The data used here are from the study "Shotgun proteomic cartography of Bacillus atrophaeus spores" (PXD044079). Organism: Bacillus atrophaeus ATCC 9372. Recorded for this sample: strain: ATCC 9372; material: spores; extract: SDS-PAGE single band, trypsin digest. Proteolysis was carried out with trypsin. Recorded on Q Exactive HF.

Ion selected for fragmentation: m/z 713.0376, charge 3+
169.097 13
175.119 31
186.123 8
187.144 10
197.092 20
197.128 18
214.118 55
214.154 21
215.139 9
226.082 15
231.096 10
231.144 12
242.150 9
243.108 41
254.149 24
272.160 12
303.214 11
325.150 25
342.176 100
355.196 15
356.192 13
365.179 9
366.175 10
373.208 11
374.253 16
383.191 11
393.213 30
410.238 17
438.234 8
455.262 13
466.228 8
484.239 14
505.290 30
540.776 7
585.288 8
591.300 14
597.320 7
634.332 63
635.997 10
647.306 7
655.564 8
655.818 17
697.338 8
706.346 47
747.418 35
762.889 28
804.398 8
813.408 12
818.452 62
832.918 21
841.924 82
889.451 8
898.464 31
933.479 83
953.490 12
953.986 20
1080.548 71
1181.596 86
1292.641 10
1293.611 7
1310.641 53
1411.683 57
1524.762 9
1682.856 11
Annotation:
* 175.119 = y_1
* 303.214 = y_2
* 374.253 = y_3
* 505.290 = y_4
* 634.332 = y_5
* 747.418 = y_6
* 818.452 = y_7
* 933.479 = y_8
* 1080.548 = y_9
* 540.776 = y_9^2
* 1181.596 = y_10
* 591.300 = y_10^2
* 1310.641 = y_11
* 655.818 = y_11^2
* 1411.683 = y_12
* 706.346 = y_12^2
* 1524.762 = y_13
* 762.889 = y_13^2
* 813.408 = y_14^2
* 841.924 = y_15^2
* 898.464 = y_16^2
* 214.118 = b_2
* 342.176 = b_3
* 455.262 = b_4
* 1292.641 = y_11-H2O
* 1293.611 = y_11-NH3
* 647.306 = y_11-NH3^2
* 697.338 = y_12-H2O^2
* 804.398 = y_14-H2O^2
* 832.918 = y_15-H2O^2
* 889.451 = y_16-H2O^2
* 953.490 = y_17-H2O^2
* 953.986 = y_17-NH3^2
* 197.092 = b_2-NH3
* 325.150 = b_3-NH3
* 438.234 = b_4-NH3
* 186.123 = a_2
* 187.144 = internal TL-CO
* 197.128 = internal TL-H2O
* 214.154 = internal QI-CO
* 215.139 = internal TL
* 231.096 = internal TE
* 242.150 = internal QI
* 243.108 = internal NQ
* 254.149 = internal IGT-H2O
* 272.160 = internal IGT
* 356.192 = internal NQI
* 373.208 = internal GTLT
Putative IDs:
#1 VNQIGTLTETFDAIEMAKR: 99%
PTMs: none
Molecular formula: C92H153N25O31S
Calculated mass: 2136.0885 Da
Precursor error: +1.2 ppm
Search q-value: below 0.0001
Taxon: Bacillus atrophaeus